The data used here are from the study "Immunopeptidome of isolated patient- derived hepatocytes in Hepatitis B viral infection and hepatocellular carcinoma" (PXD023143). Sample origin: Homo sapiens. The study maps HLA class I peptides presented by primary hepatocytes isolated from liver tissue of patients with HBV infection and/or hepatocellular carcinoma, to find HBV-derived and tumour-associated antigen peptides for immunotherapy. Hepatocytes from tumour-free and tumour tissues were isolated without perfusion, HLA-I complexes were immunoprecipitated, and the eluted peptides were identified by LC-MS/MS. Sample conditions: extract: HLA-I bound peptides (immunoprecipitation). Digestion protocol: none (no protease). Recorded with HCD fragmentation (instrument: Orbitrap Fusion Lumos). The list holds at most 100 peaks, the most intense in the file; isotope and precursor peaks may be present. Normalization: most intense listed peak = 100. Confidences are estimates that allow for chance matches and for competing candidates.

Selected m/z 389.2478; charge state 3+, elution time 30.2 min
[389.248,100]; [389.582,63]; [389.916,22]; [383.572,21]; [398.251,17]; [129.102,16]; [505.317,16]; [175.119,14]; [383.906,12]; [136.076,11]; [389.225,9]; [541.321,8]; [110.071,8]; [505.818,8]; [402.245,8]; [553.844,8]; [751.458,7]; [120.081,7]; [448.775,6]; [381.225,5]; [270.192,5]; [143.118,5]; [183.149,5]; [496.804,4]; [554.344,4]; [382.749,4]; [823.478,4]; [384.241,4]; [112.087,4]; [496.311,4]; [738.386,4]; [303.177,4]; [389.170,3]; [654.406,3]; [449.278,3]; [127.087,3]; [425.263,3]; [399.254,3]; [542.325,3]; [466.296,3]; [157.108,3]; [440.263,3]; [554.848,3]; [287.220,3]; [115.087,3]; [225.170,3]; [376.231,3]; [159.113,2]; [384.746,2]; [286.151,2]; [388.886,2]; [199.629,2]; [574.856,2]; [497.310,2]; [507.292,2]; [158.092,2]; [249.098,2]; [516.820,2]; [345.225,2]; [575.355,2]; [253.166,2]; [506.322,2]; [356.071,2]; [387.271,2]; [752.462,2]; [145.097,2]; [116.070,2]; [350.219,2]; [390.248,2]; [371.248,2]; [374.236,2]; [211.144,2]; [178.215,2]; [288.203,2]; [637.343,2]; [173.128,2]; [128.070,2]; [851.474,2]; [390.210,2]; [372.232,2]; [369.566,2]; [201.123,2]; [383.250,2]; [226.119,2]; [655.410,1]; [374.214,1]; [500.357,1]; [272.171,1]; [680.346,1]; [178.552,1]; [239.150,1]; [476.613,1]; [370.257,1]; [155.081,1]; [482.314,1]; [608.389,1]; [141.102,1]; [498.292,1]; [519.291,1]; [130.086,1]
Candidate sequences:
  RIQPLRVQR, confident
Formula: C50H92N20O12; Calculated monoisotopic mass: 1164.7204 Da; Error: +1.0 ppm; Matched intensity: 71%; Backbone bonds with an ion: 7 of 8; Source protein: Receptor-type tyrosine-protein phosphatase F (PTPRF, P10586); Position in protein: 92-100; Neutral mass: 1164.722 Da; Order not shown by the fragments: P4-L5
Peak identities:
imm. R-NH3 112.087
b(2)-NH3^2+ 127.087
y(1)-H2O 157.108
y(1)-NH3 158.092
y(1) 175.119
internal PL-CO 183.149
b(3)^2+ 199.629
internal PL 211.144
internal QP 226.119
b(4)-H2O^2+ 239.150
b(2)-NH3 253.166
b(2) 270.192
y(2)-NH3 286.151
y(2) 303.177
a(3) 370.257
b(6)-NH3^2+ 374.236
y(6)-NH3^2+ 376.231
b(3)-NH3 381.225
b(6)^2+ 382.749
b(6)^2+ isotope 383.250
p-NH3^3+ 383.572
p-NH3^3+ isotope 383.906
p-NH3^3+ 2nd isotope 384.241
p^3+ 389.248
p^3+ isotope 389.582
p^3+ 2nd isotope 389.916
p^3+ 3rd isotope 390.248
b(3) 398.251
b(3) isotope 399.254
y(3) 402.245
y(7)-NH3^2+ 440.263
y(7)^2+ 448.775
y(7)^2+ isotope 449.278
b(8)^2+ 496.311
y(8)-NH3^2+ 496.804
y(8)-NH3^2+ isotope 497.310
y(8)^2+ 505.317
y(8)^2+ isotope 505.818
y(8)^2+ 2nd isotope 506.322
y(4)-NH3 541.321
y(4)-NH3 isotope 542.325
b(5) 608.389
y(5)-NH3 654.406
y(5)-NH3 isotope 655.410
y(6)-NH3 751.458
y(6)-NH3 isotope 752.462